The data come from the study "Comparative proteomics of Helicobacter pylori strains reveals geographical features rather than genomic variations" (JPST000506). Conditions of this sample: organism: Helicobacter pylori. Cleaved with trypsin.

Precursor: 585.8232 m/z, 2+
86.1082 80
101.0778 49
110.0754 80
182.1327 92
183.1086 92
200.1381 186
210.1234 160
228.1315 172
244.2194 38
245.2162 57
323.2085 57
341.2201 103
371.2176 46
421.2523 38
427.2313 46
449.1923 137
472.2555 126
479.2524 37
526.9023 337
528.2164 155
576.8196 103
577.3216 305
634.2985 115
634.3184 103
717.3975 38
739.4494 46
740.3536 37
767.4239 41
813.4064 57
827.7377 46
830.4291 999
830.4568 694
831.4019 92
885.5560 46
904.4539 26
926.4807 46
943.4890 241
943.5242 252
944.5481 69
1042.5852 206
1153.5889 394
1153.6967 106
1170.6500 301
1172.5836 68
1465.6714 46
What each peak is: 200.1381 (a2), 210.1234 (b2-H2O), 228.1315 (b2), 323.2085 (b3-H2O), 341.2201 (b3), 421.2523 (b4-NH3), 449.1923 (y3), 472.2555 (y7++), 576.8196 (parent-H2O++), 577.3216 (parent-NH3++), 634.3184 (y4), 813.4064 (y6-NH3), 830.4291 (y6), 926.4807 (y7-NH3), 943.5242 (y7), 1042.5852 (y8), 1170.6500 (parent)
First choice: QVLPVK(cam)NC(cam)R (probable, 90%)
Calculated mass: 1169.6339 Da; Mass error: -1.8 ppm; Cleavages seen: 5 of 8; Source protein: Urease subunit beta (ureB, P69996); Location: 512-520; Residues whose order the peaks leave open: P4-V5, N7-R9